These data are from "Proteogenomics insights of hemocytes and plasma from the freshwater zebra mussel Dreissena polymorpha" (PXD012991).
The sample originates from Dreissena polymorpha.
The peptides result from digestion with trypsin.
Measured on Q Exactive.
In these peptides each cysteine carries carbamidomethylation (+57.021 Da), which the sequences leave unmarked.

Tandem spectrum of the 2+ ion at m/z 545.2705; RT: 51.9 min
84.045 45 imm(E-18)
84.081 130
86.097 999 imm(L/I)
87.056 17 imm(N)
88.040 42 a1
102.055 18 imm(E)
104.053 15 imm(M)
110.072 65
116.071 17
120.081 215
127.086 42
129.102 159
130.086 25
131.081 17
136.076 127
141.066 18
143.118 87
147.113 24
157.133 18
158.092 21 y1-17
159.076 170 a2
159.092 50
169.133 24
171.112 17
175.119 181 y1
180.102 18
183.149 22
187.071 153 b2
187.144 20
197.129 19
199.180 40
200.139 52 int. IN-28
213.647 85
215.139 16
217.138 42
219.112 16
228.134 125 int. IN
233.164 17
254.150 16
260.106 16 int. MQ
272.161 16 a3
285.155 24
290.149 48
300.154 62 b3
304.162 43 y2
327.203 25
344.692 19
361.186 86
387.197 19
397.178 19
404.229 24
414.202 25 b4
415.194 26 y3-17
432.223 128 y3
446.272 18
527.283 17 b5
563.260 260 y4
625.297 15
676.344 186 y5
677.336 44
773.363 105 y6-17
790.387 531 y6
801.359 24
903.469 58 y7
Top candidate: DAINLMQER (0.99)
Formula: C44H76N14O16S; Precursor mass error: -1.8 ppm; Bond coverage: 7 of 8; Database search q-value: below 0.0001; Protein match: Uncharacterized protein (DPMN_113168, A0A9D4KHY8); Position in protein: 607-615; Species: Dreissena polymorpha; Measured neutral mass: 1088.526 Da